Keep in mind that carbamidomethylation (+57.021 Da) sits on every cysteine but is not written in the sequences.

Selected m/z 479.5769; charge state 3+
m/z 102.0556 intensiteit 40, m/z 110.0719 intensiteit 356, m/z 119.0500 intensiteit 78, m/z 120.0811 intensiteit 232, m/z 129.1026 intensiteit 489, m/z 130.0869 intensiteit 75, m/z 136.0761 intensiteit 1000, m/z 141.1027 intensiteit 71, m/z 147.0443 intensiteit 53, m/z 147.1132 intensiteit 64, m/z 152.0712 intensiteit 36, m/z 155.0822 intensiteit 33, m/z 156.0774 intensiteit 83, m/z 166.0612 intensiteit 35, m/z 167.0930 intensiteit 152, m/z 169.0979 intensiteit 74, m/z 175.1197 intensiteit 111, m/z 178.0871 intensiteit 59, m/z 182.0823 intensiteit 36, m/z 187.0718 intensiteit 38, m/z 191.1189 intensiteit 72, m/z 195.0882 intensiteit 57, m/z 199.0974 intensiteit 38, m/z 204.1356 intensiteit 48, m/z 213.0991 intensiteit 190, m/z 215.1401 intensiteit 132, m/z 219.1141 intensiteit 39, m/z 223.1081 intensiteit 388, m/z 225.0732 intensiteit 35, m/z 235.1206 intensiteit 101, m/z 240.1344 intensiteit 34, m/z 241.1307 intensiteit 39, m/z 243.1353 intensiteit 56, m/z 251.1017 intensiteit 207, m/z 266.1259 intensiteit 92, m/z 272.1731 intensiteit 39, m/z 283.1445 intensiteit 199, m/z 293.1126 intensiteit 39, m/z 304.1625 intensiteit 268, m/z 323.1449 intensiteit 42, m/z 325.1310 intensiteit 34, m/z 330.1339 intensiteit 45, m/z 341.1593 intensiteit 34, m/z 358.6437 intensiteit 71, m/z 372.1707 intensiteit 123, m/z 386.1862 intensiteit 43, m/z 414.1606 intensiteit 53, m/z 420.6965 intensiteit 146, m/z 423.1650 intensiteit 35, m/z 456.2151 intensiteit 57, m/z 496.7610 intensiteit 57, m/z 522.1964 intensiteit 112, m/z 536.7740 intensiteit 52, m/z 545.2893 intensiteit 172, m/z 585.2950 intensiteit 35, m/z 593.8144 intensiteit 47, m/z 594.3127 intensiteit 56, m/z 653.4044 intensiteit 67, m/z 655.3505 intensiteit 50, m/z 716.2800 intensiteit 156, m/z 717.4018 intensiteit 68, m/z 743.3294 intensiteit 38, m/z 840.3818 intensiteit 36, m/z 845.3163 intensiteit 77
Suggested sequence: SYPPGQHGQGRPR - 90%
PTMs: none; Mass error: +1.4 ppm; Cleavages seen: 5 of 12; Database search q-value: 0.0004; Species: Nitrospira moscoviensis
Ion assignments: y1 (175.1197) | y2 (272.1731) | y9++ (496.7610) | y10++ (545.2893) | y11++ (593.8144) | b2 (251.1017) | y10-NH3++ (536.7740) | y11-NH3++ (585.2950) | a2 (223.1081) | GQH internal (323.1449) | H immonium (110.0719) | Y immonium (136.0761) | y11++ iso1 (594.3127)

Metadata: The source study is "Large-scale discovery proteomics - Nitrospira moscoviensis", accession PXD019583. This one is from Nitrospira moscoviensis. The sample: strain: M-1; genome: NZ_CP011801.1; material: cells; medium: NOB mineral salts medium with nitrite; setting: membrane bioreactor, steady state; extract: membrane protein fraction (DDM solubilised). The proteins underwent trypsin digestion. Instrument used: Q Exactive.